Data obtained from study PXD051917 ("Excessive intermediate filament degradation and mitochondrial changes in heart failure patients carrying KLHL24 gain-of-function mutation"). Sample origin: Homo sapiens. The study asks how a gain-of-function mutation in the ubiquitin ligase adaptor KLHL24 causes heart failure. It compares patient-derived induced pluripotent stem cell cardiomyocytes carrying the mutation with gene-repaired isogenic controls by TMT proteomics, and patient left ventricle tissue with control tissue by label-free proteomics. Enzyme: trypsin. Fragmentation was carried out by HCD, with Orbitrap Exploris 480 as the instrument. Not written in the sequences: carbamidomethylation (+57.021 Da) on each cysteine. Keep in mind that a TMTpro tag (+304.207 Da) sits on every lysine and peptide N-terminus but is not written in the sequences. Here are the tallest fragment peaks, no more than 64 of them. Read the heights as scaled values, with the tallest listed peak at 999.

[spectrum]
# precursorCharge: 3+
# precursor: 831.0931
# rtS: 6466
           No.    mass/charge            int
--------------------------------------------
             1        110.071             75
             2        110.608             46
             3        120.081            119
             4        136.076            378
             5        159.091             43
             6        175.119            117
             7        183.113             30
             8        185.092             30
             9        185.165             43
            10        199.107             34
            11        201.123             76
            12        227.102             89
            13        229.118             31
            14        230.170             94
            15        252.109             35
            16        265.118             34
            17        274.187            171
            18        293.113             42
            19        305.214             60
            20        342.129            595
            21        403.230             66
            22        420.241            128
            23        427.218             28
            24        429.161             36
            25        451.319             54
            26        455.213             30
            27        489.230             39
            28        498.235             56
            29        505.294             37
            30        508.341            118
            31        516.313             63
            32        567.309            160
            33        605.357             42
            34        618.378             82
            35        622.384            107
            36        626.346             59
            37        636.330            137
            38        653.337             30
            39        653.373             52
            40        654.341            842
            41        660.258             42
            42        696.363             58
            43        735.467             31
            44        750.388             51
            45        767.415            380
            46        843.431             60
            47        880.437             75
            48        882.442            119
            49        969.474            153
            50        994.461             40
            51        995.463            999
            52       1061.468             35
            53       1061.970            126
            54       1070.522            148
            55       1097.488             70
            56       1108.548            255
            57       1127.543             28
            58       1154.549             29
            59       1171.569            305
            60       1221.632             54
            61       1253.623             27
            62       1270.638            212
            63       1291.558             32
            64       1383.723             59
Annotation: 110.07 (imm H) | 120.08 (imm F) | 175.12 (y1) | 183.11 (internal VT-H2O) | 185.09 (internal SP) | 199.11 (internal PE-CO) | 201.12 (internal VT) | 227.10 (internal PE) | 229.12 (internal DI) | 252.11 (internal NH) | 274.19 (y2) | 305.21 (whole tag) | 342.13 (internal PED) | 403.23 (y3) | 420.24 (b1) | 429.16 (internal SPED) | 455.21 (internal PEDI) | 516.31 (y4) | 567.31 (b2) | 626.35 (a3) | 636.33 (b3-H2O) | 653.37 (y5) | 654.34 (b3) | 750.39 (y6-NH3) | 767.42 (y6) | 880.44 (b5) | 882.44 (y7) | 969.47 (y8) | 995.46 (b6) | 1070.52 (y9) | 1108.55 (b7) | 1154.55 (y10-NH3) | 1171.57 (y10) | 1221.63 (b8) | 1270.64 (y11) | 1383.72 (y12)
Assignment: DFSPEDIIVTTSN(deam)NHIEVR [0.99]
PTMs: deamidation on N13 | Formula: C102[13C]7H172N26[15N]2O38 | Theoretical neutral mass: 2490.2563 Da | Backbone bonds with an ion: 17 of 18 | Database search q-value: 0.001 | Protein match: Heat shock protein beta-7 (HSPB7, Q9UBY9) | Taxon: Homo sapiens | Residues whose order the peaks leave open: P4-E5